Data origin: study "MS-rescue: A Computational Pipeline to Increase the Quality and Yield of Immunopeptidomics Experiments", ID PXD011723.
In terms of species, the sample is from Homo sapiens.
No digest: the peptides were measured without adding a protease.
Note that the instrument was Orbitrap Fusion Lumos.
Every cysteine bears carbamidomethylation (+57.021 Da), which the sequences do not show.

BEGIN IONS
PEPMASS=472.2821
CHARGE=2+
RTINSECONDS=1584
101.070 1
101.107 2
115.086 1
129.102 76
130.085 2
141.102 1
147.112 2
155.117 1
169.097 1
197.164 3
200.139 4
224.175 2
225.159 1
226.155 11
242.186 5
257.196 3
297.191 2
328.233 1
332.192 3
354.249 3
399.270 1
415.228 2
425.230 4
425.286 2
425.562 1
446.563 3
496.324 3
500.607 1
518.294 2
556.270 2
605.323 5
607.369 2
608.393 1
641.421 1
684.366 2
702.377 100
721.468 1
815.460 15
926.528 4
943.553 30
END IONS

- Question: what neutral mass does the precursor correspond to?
  942.550 Da, calculated as (m/z − 1.00728) × 2.

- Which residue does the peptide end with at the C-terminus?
  That is lysine (K).

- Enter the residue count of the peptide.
  The peptide has 9 residues.

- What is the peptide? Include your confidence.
  KLPSSVGQK
Estimated confidence: confident

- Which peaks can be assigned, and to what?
  101.070 is imm Q; 101.107 is a1; 129.102 is y1-H2O; 130.085 is y1-NH3; 147.112 is y1; 224.175 is b2-H2O; 225.159 is b2-NH3; 242.186 is b2; 332.192 is y3; 518.294 is y5; 556.270 is internal PSSVGQ; 605.323 is y6; 684.366 is y7-H2O; 702.377 is y7; 815.460 is y8; 943.553 is p

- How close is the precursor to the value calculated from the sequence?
  The m/z should be 472.2822 in theory, so the error is -0.2 ppm.